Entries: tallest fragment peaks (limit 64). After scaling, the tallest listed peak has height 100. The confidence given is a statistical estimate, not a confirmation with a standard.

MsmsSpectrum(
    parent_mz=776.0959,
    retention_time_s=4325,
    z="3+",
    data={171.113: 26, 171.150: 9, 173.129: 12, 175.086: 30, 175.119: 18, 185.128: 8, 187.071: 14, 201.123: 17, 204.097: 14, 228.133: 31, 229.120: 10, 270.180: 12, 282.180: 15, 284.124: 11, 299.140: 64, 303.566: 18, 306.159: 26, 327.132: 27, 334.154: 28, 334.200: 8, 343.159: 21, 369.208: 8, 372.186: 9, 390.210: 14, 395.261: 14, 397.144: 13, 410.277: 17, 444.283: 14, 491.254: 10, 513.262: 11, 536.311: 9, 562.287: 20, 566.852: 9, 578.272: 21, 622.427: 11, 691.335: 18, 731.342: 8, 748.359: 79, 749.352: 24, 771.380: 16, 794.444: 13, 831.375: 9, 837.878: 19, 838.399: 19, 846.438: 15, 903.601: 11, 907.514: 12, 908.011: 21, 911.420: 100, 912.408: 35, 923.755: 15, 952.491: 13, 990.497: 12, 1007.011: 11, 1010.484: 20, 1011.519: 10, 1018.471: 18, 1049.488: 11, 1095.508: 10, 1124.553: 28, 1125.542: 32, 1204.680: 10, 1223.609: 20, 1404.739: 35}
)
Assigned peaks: y1+ (175.119); y3+ (390.210); y4+ (491.254); y5+ (562.287); y6+ (691.335); y7+ (748.359); y8+ (911.420); y9+ (1010.484); y13+ (1404.739); y17++ (907.514); b2+ (171.113); b3+ (270.180); b5+ (513.262); b8+ (794.444); y7-NH3+ (731.342); int(PAL) (282.180); int(DPA) (284.124); int(VQD) (343.159); int(PLAL) (395.261); int(PALK) (410.277); y17++ isotope (908.011)
Call: AVVQDPALKPLALVYGEATSQR
Certainty: secure
Mods: none | Chemical formula: C104H172N28O32 | Calculated mass: 2325.2692 Da | Matched intensity: 40% | Cleavages seen: 13 of 21 | Observed mass: 2325.266 Da

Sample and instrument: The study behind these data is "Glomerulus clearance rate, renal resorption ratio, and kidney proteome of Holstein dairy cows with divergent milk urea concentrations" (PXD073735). Organism: Bos taurus. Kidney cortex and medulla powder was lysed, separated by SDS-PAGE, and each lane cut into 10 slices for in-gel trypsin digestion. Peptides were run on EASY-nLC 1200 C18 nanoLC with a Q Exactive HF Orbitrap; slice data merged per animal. Sample details: strain: German Holstein; material: kidney cortex and medulla; medium: total mixed ration, 15% crude protein. Proteins were proteolysed with trypsin. The instrument in this experiment was Q Exactive HF.